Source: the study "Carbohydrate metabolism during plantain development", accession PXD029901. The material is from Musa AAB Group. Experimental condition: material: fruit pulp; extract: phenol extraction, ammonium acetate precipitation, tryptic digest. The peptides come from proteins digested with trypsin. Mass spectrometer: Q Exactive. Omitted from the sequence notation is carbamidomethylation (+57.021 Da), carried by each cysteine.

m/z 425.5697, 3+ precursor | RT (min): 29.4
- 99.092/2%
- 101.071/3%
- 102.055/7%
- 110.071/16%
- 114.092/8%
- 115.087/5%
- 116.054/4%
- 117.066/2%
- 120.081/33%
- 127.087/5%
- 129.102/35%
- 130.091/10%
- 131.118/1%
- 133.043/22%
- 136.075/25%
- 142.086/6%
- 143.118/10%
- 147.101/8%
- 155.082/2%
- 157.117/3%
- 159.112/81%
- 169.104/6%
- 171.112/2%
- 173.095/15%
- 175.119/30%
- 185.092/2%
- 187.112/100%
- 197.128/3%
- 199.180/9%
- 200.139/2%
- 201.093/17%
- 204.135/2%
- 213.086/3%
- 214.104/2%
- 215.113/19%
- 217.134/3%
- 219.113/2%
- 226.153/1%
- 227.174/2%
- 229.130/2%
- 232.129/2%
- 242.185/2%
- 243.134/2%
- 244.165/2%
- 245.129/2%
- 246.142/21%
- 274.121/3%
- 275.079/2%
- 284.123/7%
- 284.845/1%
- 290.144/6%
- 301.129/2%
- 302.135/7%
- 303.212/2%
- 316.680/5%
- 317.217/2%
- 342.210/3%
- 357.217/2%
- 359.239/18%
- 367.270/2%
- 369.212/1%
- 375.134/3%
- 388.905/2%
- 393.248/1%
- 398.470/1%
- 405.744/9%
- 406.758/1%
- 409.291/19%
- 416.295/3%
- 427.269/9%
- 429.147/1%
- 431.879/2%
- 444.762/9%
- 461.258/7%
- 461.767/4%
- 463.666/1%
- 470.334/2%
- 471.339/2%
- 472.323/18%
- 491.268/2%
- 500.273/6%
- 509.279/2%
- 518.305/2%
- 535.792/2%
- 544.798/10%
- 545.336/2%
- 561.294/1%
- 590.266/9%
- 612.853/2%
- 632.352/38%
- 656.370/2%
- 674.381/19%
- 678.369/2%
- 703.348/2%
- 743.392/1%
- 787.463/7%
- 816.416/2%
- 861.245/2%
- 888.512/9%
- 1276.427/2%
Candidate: SVAETIEELKR 99%
Modified residues: none
Error: -0.4 ppm
Matched intensity: 25%
From protein: 3-hydroxyisobutyryl-CoA hydrolase (GSMUA_148690.1, A0A804JBT6)
Position in protein: 251-261
Neutral mass: 1273.687 Da
Labelled peaks: 159.11 [a2]; 175.12 [y1]; 674.38 [y5]; 544.80 [y9++]; 444.76 [y7++]; 888.51 [y7]; 102.06 [imm E]; 284.12 [AET-H2O internal]; 787.46 [y6]; 302.14 [AET internal]; 500.27 [y8-H2O++]; 416.30 [y3]; 545.34 [y4]; 200.14 [y3-NH3++]; 535.79 [y9-H2O++]; 509.28 [y8++]; 303.21 [y2]; 656.37 [y5-H2O]